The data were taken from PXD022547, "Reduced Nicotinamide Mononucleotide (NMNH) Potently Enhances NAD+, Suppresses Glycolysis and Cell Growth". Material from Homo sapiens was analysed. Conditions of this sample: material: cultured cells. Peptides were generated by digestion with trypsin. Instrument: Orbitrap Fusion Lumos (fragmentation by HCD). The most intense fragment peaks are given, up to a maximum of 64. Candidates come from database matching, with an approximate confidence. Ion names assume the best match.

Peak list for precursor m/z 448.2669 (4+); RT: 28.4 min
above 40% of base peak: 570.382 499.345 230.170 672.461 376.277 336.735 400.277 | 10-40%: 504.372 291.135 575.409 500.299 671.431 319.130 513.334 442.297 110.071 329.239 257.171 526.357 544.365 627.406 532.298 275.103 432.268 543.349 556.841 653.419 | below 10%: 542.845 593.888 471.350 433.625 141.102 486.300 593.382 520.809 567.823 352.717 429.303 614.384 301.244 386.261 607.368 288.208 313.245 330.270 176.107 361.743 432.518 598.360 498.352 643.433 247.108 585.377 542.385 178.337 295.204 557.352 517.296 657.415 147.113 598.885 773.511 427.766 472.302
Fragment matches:
- 110.07: immonium H
- 230.17: tag ion
- 257.17: y2++
- 376.28: y1
- 432.27: precursor-CH4SO++++
- 432.52: precursor-CH4SO++++ 13C
- 513.33: y2
- 532.30: b5++
- 614.38: y3
Candidates, best first:
  (tmt)-M(ox)AEEK(tmt)LTHK(tmt) (confidence 90%)
Elemental formula: C70[13C]12H139N16[15N]3O22S | Calculated monoisotopic mass: 1789.0376 Da | Mass error: +0.5 ppm | Backbone bonds with an ion: 4 of 8 | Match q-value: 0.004 | Source protein: Stathmin (STMN1, P16949) | Residues: 96-104 | Organism: Homo sapiens | Neutral mass: 1789.038 Da | Order not fixed by the main ion series: M1-K5